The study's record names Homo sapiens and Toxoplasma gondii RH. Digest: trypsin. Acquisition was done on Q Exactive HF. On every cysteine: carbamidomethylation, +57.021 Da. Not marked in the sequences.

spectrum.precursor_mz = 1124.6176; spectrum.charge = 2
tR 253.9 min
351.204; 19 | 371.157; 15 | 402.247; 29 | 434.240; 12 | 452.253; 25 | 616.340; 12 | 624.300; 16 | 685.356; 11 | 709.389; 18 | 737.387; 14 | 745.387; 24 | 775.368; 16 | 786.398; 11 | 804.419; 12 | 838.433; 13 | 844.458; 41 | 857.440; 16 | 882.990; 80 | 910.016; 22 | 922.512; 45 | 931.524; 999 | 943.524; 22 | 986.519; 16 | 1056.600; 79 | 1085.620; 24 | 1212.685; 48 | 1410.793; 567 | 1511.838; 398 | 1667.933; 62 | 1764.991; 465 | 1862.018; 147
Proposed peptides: {"ASDLPPGVTPTGVLVVEVDNLR": 0.99}
Molecular formula: C99H166N26O33 | Monoisotopic mass: 2247.2111 Da | Precursor error: +4.3 ppm | Cleavages seen: 12 of 21 | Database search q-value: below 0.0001 | Neutral mass: 2247.221 Da | Order not shown by the fragments: A1-L4, G7-V8, P10-T11, G12-V13, V18-D19, N20-R22
Peak labels: y3 (402.25); y5 (616.34); y6 (745.39); y7 (844.46); y8 (943.52); y9 (1056.60); y11 (1212.69); y13 (1410.79); y14 (1511.84); y16 (1667.93); y17 (1764.99); y17++ (882.99); y18 (1862.02); y18++ (931.52); b8 (737.39); b9 (838.43); y18-H2O++ (922.51); a8 (709.39); PPGV internal (351.20); PPGVT internal (452.25)